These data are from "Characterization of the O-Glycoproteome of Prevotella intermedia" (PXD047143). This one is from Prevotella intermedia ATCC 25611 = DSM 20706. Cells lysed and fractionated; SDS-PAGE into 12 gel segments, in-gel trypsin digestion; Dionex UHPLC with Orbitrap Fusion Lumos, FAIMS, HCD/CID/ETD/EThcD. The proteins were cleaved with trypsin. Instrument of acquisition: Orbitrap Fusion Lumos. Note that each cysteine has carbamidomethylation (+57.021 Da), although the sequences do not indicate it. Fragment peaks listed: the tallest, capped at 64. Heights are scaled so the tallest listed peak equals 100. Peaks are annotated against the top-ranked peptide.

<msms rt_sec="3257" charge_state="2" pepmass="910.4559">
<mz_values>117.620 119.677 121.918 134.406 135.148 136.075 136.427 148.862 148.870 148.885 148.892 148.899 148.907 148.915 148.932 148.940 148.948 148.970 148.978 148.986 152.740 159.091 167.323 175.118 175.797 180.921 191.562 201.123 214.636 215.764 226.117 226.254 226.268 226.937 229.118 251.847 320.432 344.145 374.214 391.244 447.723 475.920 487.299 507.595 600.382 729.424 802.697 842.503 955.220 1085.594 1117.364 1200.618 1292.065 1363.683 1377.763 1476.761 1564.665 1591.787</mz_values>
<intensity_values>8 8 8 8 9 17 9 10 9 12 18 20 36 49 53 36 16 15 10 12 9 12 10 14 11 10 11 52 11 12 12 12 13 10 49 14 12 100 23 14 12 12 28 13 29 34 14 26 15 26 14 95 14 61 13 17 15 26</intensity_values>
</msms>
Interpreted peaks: [(175.12, "y1"), (374.21, "y3"), (487.30, "y4"), (600.38, "y5"), (729.42, "y6"), (842.50, "y7"), (1085.59, "y9"), (1200.62, "y10"), (1363.68, "y11"), (1476.76, "y12"), (1591.79, "y13"), (229.12, "b2"), (344.15, "b3"), (201.12, "a2"), (136.08, "Y immonium")]
Peptide: DIDLYDDQIELLQAR
Posterior probability: 99%
Monoisotopic mass: 1818.9000 Da | Bond coverage: 11 of 14